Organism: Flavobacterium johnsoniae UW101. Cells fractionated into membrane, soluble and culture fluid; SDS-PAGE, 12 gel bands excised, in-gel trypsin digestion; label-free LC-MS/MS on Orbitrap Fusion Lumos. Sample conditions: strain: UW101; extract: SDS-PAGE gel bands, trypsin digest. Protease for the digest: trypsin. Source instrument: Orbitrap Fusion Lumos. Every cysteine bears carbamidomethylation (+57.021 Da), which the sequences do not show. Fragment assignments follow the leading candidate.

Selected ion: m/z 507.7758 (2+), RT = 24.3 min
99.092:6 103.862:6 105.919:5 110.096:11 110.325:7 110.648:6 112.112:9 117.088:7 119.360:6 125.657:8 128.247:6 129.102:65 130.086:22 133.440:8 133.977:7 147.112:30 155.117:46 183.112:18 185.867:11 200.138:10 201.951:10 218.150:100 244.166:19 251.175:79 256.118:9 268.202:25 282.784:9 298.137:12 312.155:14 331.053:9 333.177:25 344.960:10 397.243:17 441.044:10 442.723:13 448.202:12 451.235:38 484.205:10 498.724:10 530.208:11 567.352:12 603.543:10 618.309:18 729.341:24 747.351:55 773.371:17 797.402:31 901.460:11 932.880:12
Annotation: -
Top candidate: unknown
Precursor neutral mass: 1013.537 Da